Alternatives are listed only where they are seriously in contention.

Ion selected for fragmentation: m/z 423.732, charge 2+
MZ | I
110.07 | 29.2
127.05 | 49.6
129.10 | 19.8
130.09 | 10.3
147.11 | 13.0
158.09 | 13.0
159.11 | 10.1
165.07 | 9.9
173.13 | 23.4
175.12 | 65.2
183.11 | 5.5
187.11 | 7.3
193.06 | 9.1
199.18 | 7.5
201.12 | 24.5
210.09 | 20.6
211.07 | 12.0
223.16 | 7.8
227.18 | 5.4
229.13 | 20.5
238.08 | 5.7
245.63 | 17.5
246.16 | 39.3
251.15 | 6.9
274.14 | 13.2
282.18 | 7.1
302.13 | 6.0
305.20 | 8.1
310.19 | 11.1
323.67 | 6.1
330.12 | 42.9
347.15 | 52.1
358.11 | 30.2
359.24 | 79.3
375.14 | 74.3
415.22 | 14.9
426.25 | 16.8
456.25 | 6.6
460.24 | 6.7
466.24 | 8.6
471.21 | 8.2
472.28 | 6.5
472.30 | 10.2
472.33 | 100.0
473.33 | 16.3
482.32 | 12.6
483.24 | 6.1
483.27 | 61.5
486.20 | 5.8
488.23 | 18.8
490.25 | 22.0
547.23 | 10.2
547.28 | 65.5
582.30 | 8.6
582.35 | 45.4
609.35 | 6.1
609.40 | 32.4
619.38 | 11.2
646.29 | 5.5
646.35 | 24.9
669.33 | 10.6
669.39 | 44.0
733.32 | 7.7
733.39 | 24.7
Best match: LSVGPM[Oxidation]AR
Confidence: more likely than not, 80%
Runners-up: none
Observed mass: 845.449 Da
Fragment assignments:
ion	m/z
y1	175.12
y2	246.16
b2	201.12
a2	173.13
y2-17	229.13
y4^2	245.63
p-17^2	415.22
y5^2	274.14
y1-17	158.09
b3-18	282.18
y6^2	323.67
b2-18	183.11

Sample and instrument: The sample was obtained from Homo sapiens. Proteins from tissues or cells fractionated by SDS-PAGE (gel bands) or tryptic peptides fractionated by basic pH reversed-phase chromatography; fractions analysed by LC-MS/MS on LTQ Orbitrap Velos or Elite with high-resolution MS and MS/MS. The sample: clinical group: histologically normal; time: adult; material: frontal cortex; extract: basic reversed-phase peptide fractionation; method: basic reversed-phase fractionation, LTQ Orbitrap Elite; fraction: 15. Digestion was done with trypsin. Fragmentation technique: HCD.